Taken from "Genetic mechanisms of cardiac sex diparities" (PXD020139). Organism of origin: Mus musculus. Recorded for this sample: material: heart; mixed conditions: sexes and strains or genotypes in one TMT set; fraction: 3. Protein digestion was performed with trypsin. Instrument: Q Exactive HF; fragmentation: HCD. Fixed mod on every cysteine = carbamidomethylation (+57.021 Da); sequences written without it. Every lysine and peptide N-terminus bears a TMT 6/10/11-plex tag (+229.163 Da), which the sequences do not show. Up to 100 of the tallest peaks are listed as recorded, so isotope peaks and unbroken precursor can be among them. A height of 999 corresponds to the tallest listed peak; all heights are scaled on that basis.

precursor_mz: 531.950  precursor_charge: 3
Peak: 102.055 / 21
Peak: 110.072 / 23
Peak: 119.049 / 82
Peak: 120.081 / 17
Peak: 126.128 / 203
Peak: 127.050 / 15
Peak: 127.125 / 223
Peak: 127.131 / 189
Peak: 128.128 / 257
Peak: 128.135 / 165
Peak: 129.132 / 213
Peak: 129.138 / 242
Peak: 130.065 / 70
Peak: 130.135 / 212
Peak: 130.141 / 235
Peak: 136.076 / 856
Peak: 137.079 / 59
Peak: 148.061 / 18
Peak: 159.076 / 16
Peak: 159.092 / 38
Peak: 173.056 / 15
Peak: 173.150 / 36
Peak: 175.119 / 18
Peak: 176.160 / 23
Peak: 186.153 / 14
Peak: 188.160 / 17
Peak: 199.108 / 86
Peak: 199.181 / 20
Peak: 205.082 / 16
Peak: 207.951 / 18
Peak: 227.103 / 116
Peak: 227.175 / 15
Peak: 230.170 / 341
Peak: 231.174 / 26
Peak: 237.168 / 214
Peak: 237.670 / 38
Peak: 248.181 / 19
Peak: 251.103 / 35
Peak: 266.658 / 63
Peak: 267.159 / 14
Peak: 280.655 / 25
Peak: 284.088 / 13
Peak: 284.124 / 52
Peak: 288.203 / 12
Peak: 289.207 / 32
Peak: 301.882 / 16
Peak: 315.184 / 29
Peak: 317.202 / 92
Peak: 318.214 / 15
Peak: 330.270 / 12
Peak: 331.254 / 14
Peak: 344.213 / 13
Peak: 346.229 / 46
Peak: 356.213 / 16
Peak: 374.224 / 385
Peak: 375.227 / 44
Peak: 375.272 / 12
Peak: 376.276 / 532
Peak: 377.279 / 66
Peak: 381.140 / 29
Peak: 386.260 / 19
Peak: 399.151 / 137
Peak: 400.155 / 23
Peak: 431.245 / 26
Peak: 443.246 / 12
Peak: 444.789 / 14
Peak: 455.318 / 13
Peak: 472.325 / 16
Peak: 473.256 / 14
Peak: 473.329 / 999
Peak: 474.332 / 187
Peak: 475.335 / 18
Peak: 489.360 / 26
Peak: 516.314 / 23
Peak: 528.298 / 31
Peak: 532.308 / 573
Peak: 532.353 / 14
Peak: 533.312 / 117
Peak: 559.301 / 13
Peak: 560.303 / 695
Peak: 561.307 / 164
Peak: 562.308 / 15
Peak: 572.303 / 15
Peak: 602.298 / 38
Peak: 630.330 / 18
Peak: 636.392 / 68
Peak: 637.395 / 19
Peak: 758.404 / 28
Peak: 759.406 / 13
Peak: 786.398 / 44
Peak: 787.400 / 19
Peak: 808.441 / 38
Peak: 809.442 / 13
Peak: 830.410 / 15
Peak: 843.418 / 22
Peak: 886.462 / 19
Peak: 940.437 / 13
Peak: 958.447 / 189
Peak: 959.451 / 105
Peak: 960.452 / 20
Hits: {"SGWPEGDYPK": 0.99}
Formula: C68[13C]8H110N14[15N]2O21
Matched intensity: 82%
Cleavages seen: 8 of 9
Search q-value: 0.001
Source protein: Plakophilin-2 (Pkp2, Q9CQ73)
Taxon: Mus musculus
Order not shown by the fragments: P4-E5
Peak identities: 102.055 is imm(E) | 126.128 is tag reporter | 127.125 is tag reporter | 127.131 is tag reporter | 128.128 is tag reporter | 128.135 is tag reporter | 129.132 is tag reporter | 129.138 is tag reporter | 130.135 is tag reporter | 130.141 is tag reporter | 136.076 is imm(Y) | 137.079 is imm(Y) isotope | 159.092 is imm(W) | 173.056 is GD internal | 199.108 is PE-CO internal | 227.103 is PE internal | 230.170 is intact tag | 231.174 is intact tag isotope | 237.168 is y2++ | 237.670 is y2++ isotope | 284.124 is PEG internal | 289.207 is a1 | 317.202 is b1 | 346.229 is a2 | 356.213 is b2-H2O | 374.224 is b2 | 375.227 is b2 isotope | 376.276 is y1 | 377.279 is y1 isotope | 399.151 is PEGD internal | 400.155 is PEGD internal isotope | 455.318 is y2-H2O | 473.329 is y2 | 474.332 is y2 isotope | 475.335 is y2 2nd isotope | 560.303 is b3 | 561.307 is b3 isotope | 562.308 is b3 2nd isotope | 602.298 is y8-NH3++ | 636.392 is y3 | 637.395 is y3 isotope | 758.404 is a5 | 759.406 is a5 isotope | 786.398 is b5 | 787.400 is b5 isotope | 808.441 is y5 | 809.442 is y5 isotope | 843.418 is b6 | 940.437 is b7-H2O | 958.447 is b7 | 959.451 is b7 isotope | 960.452 is b7 2nd isotope